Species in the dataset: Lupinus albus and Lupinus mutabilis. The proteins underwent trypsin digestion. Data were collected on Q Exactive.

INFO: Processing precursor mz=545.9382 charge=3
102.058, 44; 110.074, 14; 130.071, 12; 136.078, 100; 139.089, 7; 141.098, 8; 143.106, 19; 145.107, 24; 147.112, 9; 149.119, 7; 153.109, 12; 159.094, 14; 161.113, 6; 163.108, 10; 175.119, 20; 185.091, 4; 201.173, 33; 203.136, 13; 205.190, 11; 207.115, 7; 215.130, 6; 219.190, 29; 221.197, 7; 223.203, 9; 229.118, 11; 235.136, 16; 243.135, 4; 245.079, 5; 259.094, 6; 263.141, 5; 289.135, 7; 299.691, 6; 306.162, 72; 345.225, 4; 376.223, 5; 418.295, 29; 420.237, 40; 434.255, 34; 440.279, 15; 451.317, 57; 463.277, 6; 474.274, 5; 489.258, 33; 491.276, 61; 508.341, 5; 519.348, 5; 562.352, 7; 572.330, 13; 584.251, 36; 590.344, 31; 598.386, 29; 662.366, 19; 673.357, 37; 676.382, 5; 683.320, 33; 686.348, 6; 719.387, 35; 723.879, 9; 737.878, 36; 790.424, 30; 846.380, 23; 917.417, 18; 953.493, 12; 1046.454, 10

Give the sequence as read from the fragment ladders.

The 3+ precursor at m/z 545.9382 corresponds to a neutral mass of 1634.793 Da.

y ions, from the C-terminus, starting at water plus a proton (19.018):
y1 175.119: +156.101 = R
y2 306.162: +131.043 = M
y4 584.251: +278.089 = tentatively D + Y, or F + M, or M + M(+15.99), order unknown
y5 683.320: +99.069 = V
y6 846.380: +163.060 = Y
y7 917.417: +71.037 = A
y8 1046.454: +129.037 = E
Subtracting the last y ion from MH+: 589.35 = tentatively E + R, or V + W, after taking off the terminal +304.21, order unknown

With a proton (1.007) as the starting point, the b ladder from the N-terminus reads:
b1 420.237: +419.230 = tentatively D, after taking off the terminal +304.21
b2 491.276: +71.039 = A
b3 590.344: +99.068 = V
b4 719.387: +129.043 = E
b5 790.424: +71.037 = A
b6 953.493: +163.069 = Y

Putting the steps together: <gap 419.230>AVEAYV<gap 278.089>MR. This is not a full sequence.

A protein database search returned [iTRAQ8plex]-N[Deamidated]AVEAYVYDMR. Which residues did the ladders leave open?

[iTRAQ8plex]-N[Deamidated] weighs 419.232, for the gap of 419.230.
YD weighs 278.090, for the gap of 278.089.
Total: 1634.792 Da calculated, 1634.793 Da from the precursor.

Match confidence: almost certain
Assigned peaks:
- 175.119: y1
- 306.162: y2
- 584.251: y4
- 683.320: y5
- 846.380: y6
- 917.417: y7
- 1046.454: y8
- 420.237: b1
- 491.276: b2
- 590.344: b3
- 719.387: b4
- 790.424: b5
- 953.493: b6
- 289.135: y2-NH3
- 572.330: b3-H2O
- 463.277: a2
- 562.352: a3
- 229.118: internal VE
- 263.141: internal YV
- 136.078: immonium Y